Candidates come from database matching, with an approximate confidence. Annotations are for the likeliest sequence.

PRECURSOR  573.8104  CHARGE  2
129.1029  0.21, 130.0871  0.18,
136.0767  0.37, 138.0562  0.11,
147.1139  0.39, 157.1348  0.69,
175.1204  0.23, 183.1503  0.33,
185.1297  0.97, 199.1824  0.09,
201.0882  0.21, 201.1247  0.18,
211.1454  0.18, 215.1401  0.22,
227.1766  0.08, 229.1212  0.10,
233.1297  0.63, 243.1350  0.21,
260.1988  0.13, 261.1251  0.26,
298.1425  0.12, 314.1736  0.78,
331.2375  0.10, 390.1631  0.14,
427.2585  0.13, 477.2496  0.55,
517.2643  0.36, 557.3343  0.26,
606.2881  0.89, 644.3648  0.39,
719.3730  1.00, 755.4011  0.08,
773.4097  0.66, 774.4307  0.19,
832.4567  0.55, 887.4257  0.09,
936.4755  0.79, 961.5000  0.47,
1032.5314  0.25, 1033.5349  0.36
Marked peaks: 936.4755 = y8; 314.1736 = y6-NH3++; 773.4097 = y7; 644.3648 = y6; 147.1139 = y1; 136.0767 = immonium Y; 517.2643 = y9++; 1033.5349 = y9; 183.1503 = a2; 557.3343 = y5; 129.1029 = y1-H2O; 130.0871 = y1-NH3; 211.1454 = b2; 260.1988 = y2; 298.1425 = int(PEA); 331.2375 = y3; 887.4257 = b8; 755.4011 = y7-H2O
Top hit: LPYESPEAIK
Match confidence: 0.99
Next best: -
PTMs: none | Molecular formula: C53H83N11O17 | Matched intensity: 41% | Bonds covered: 8 of 9 | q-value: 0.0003 | From protein: Ribonucleoside-diphosphate reductase (101741714, A0A8R2ALM6) | Neutral mass: 1145.606 Da
Another precursor seems to contribute: LAELLESQSR (2+, m/z 573.31): 175.1204 = y1; 185.1297 = b2; 427.2585 = b4; 606.2881 = y5; 719.3730 = y6; 832.4567 = y7; 961.5000 = y8

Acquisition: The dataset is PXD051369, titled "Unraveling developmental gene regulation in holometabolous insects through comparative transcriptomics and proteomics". The sample was prepared from Bombyx mori. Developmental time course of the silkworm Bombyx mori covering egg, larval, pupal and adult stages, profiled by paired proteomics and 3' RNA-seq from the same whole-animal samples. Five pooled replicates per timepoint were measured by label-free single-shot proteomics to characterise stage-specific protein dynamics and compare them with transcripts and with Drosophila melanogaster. Sample conditions: material: whole animal; time: egg, freshly laid (white); stage: egg. Protein cleavage by trypsin. Spectra from Orbitrap Exploris 480, fragmentation method HCD.